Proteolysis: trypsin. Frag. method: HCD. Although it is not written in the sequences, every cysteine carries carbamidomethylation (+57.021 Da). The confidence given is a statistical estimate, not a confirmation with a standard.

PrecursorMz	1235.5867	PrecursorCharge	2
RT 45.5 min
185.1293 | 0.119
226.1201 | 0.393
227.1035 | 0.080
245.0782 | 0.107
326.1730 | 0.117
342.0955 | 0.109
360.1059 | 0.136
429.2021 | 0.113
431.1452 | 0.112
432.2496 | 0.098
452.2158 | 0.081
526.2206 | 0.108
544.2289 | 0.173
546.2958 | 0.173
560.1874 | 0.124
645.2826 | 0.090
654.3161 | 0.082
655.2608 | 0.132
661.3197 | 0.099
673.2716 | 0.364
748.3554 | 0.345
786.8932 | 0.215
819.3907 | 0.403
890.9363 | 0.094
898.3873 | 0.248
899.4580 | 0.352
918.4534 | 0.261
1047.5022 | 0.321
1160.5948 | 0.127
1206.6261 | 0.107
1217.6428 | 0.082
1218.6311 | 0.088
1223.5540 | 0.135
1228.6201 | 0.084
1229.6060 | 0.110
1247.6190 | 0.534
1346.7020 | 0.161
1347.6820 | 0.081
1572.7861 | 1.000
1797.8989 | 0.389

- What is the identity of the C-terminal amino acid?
  That is lysine (K).

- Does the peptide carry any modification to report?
  No reportable modification.

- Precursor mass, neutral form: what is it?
  Result 2469.159 Da; calc: (m/z − 1.00728) × 2.

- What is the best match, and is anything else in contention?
  1) ALEDDEPQPEVSLEVASDNGVEK - 99%

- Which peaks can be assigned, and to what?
  y4 432.25, y5 +N 546.30, y6 +D 661.32, y7 +S 748.36, y8 +A 819.39, y9 +V 918.45, y10 +E 1047.50, y11 +L 1160.59, y12 +S 1247.62, y13 +V 1346.70, y15 +PE 1572.79, y15 2+ 786.89, y17 +PQ 1797.90, y17 2+ 899.46, b2 +AL 185.13, b4 +ED 429.20, b5 +D 544.23, b6 +E 673.27, b8 +PQ 898.39, b11 +PEV 1223.55, y12-H2O 1229.61, y17-NH3 2+ 890.94, b5-H2O 526.22, b6-H2O 655.26, int(PQ) 226.12, int(EP) 227.10, int(ED) 245.08, int(PEV) 326.17, int(EDD-H2O) 342.10, int(EDD) 360.11, int(EPQP) 452.22

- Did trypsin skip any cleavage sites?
  Missed sites: 0.

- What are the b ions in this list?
  b2, b4, b5, b6, b8 and b11.

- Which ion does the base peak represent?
  Ion y15 is the peak at m/z 1572.7861: the last 15 residues (PEVSLEVASDNGVEK), charge 1+.